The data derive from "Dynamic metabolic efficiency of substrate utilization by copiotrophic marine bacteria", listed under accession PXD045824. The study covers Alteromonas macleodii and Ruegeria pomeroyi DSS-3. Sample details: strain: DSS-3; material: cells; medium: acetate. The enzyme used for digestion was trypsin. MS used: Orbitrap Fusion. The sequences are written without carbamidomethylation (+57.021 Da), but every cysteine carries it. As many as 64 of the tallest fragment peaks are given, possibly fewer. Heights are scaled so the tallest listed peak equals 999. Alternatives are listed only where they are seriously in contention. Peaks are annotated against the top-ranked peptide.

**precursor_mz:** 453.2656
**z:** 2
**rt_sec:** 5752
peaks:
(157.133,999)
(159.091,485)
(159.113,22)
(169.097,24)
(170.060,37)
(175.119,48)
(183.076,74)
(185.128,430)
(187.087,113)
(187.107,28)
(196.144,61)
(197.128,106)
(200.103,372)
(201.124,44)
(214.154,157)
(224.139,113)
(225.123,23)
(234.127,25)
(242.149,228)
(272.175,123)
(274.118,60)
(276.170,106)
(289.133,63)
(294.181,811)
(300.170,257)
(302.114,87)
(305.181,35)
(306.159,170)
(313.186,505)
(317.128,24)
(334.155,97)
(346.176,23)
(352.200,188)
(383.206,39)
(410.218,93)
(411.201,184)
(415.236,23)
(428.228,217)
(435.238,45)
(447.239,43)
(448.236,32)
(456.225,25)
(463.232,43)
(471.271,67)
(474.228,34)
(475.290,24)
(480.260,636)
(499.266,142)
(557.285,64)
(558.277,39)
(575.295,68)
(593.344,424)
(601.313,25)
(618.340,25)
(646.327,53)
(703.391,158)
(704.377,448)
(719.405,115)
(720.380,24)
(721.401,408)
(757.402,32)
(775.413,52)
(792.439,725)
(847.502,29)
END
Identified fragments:
m/z 294.181: y2
m/z 480.260: y3
m/z 593.344: y4
m/z 721.401: y5
m/z 792.439: y6
m/z 185.128: b2
m/z 313.186: b3
m/z 276.170: y2-18
m/z 463.232: y3-17
m/z 704.377: y5-17
m/z 775.413: y6-17
m/z 157.133: a2
m/z 200.103: internal AQ
m/z 214.154: internal QL-28
m/z 242.149: internal QL
m/z 272.175: internal LW-28
m/z 300.170: internal LW
m/z 306.159: internal WF-28
m/z 334.155: internal WF
m/z 428.228: internal QLW
m/z 447.239: internal LWF
m/z 499.266: internal AQLW
m/z 575.295: internal QLWF
m/z 159.091: Imm-W
Assignment: LAQLWFK [99%]
PTMs: none; Calculated mass: 904.5171 Da; Precursor mass error: -0.5 ppm; Backbone bonds with an ion: 5 of 6; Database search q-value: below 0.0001; From protein: Cytochrome c oxidase subunit 2 (ctaC, Q5LNX7); Observed mass: 904.517 Da; Order not fixed by the main ion series: F6-K7